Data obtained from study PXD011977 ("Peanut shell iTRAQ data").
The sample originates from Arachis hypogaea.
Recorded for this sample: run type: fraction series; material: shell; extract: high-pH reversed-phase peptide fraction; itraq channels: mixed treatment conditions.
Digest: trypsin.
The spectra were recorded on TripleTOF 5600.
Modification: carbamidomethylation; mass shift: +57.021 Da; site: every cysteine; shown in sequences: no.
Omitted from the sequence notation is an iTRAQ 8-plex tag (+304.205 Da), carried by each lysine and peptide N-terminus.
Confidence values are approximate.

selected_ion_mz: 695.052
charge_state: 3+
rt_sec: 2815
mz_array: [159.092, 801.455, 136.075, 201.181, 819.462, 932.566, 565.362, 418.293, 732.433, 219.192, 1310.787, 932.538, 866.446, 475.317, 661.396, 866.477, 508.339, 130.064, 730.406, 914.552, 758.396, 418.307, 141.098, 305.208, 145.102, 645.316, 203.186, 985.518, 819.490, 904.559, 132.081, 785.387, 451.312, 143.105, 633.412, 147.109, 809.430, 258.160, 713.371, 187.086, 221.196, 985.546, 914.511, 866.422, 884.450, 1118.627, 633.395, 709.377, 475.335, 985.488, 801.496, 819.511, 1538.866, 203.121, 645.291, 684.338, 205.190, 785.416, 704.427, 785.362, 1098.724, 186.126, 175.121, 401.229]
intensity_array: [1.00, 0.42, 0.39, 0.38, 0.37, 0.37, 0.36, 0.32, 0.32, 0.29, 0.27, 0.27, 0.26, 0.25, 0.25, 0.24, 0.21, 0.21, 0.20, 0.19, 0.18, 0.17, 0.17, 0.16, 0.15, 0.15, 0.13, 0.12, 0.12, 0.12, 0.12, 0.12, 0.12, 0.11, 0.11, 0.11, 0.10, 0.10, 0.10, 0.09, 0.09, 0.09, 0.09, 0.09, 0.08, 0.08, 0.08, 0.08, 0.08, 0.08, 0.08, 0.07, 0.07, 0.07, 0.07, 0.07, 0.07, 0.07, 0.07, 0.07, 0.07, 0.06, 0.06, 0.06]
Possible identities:
  LGWASLWVGDEGGK, probability 99%
Intensity explained: 43%
Cleavages seen: 12 of 13
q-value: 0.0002
Peak identities:
159.092  W immonium
418.293  b1
451.312  y1
475.317  b2
508.339  y2
565.362  y3
633.395  a3
661.396  b3
732.433  b4
801.455  b5-H2O
809.430  y5
819.462  b5
866.446  y6
904.559  a6
914.552  b6-H2O
932.538  b6
1118.627  b7